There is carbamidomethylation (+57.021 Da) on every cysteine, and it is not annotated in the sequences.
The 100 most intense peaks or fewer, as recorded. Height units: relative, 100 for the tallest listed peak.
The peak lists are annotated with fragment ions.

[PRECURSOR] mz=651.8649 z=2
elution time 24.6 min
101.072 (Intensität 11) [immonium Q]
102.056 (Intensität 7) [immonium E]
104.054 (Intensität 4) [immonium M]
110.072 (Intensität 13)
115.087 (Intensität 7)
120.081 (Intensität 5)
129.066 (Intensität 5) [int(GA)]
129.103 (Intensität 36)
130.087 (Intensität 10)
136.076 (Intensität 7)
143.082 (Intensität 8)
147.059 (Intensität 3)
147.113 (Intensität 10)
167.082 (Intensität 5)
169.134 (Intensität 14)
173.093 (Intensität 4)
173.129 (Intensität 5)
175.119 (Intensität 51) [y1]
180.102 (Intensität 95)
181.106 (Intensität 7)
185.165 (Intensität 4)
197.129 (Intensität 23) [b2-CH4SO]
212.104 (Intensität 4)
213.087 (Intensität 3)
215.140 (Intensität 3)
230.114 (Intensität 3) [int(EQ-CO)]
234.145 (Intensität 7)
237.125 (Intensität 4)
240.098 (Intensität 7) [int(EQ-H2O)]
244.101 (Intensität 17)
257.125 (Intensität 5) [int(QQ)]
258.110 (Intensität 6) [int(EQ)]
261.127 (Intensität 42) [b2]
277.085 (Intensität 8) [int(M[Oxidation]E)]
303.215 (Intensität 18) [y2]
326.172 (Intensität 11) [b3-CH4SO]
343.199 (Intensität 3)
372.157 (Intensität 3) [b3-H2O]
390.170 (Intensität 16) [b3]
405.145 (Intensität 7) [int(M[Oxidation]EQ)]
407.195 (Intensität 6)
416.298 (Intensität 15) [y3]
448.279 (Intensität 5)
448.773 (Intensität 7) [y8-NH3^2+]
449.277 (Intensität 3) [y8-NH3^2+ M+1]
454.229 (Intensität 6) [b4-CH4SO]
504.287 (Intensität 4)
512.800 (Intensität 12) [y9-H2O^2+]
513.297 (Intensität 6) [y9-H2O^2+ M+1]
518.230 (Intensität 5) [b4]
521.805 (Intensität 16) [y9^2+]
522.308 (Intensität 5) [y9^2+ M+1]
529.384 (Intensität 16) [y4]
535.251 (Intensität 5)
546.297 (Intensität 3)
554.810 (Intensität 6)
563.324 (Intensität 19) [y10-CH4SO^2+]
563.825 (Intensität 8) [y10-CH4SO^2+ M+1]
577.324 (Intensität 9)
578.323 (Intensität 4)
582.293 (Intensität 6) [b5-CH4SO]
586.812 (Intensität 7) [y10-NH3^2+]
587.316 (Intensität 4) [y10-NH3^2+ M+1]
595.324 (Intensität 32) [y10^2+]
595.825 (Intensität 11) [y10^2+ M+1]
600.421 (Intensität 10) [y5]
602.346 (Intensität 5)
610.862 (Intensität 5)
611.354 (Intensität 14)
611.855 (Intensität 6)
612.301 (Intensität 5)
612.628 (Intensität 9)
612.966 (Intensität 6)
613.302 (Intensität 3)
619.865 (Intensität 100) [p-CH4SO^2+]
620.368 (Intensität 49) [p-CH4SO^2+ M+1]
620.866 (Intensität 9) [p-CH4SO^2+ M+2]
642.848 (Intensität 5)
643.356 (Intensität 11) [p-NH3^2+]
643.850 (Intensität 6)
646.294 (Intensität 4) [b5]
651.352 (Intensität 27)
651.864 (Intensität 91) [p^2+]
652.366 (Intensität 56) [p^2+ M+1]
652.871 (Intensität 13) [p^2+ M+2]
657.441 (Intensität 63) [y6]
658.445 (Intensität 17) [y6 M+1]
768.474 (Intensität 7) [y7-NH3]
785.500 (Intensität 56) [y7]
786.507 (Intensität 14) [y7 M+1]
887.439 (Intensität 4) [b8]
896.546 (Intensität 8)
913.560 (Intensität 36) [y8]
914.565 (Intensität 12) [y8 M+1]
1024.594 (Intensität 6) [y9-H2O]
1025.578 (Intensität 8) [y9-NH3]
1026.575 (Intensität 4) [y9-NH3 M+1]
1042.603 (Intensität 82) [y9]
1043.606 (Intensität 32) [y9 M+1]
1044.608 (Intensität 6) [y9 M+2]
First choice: LM[Oxidation]EQQGALLKR - 99%
Molecular formula: C55H99N17O17S | Monoisotopic mass: 1301.7126 Da | Precursor error: +2.1 ppm | Bond coverage: 10 of 10 | Protein match: Outer dense fiber protein 2 (ODF2, Q5BJF6) | Protein positions: 286-296 | Measured neutral mass: 1301.715 Da | Residues the ladder does not order: none

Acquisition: Sample species: Homo sapiens. Sample details: material: ejaculated spermatozoa. Proteolysis was carried out with trypsin. Fragmentation method: HCD.